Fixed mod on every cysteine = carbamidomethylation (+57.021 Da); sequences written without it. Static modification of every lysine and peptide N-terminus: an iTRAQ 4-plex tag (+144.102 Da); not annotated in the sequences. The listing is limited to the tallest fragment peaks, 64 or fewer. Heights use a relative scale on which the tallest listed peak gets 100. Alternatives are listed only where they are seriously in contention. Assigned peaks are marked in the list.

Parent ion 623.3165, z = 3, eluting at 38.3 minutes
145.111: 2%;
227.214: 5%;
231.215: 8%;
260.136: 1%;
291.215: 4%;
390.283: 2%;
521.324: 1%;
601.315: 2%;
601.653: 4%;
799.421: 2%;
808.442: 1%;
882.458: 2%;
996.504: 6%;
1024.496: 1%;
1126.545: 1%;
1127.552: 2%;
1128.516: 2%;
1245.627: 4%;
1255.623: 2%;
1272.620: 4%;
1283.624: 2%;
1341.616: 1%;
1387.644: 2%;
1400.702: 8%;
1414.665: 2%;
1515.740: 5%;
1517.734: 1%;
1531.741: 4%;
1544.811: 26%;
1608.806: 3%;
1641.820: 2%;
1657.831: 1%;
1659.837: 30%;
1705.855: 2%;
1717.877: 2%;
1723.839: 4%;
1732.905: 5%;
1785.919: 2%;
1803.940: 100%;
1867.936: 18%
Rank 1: unassigned
Neutral mass: 1866.928 Da

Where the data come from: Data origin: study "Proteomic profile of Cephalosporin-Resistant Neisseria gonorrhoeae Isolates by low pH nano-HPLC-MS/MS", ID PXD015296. Organism: Neisseria gonorrhoeae. Cells grown 20 h on GC agar, lysed in urea/SDS with sonication, reduced, alkylated, acetone-precipitated, trypsin-digested, iTRAQ 4plex labelled and pooled; high-pH RP fractionation into 12 fractions; nano-LC C18 on Q Exactive. Conditions of this sample: material: cells; medium: GC agar; time: 20 h growth; extract: whole-cell lysate, tryptic peptides; itraq channels: reference strain ATCC 49226 (114) and three cephalosporin-resistant clinical isolates (115, 116, 117). Protease for the digest: trypsin. Data were collected on Q Exactive.